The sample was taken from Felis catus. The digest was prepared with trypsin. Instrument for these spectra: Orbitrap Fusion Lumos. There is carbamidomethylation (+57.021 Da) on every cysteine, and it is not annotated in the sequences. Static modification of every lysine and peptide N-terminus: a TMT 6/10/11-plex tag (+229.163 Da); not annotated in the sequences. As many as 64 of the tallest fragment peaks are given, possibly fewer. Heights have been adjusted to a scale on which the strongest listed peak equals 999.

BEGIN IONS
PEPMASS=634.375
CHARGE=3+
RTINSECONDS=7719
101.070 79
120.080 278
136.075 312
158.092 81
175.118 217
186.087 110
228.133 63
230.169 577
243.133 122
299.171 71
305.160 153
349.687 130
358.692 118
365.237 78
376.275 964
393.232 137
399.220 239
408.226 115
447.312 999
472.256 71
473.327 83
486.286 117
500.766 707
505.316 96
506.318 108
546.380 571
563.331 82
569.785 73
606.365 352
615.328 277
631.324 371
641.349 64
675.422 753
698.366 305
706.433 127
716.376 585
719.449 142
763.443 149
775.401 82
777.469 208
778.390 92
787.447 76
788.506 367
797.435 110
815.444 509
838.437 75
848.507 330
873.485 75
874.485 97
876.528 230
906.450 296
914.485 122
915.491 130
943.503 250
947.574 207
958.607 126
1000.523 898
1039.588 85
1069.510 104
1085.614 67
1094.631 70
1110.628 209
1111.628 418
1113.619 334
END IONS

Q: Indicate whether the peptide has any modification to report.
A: No.

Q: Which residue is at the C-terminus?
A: Lysine, written K.

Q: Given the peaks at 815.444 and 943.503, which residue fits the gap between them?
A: For a gap of 128.059, the match is glutamine (Q), with residue mass 128.059.

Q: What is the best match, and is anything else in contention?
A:
* QGAETVQGLLEVAK (prob. 0.99)

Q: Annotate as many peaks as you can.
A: y2 447.31; y1 376.28; b8 1000.52; y4 675.42; b5 716.38; whole tag 230.17; y3 546.38; b6 815.44; y5 788.51; b5-H2O 698.37; b4 615.33; b7 943.50; y13-H2O++ 763.44; y7 958.61; int(LE) 243.13; b3 486.29; int(QG) 186.09; b6-H2O 797.44; int(QG-CO) 158.09; immonium Q 101.07; a6 787.45; int(QGL) 299.17; int(VQ) 228.13

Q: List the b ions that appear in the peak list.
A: b3, b4, b5, b6, b7 and b8.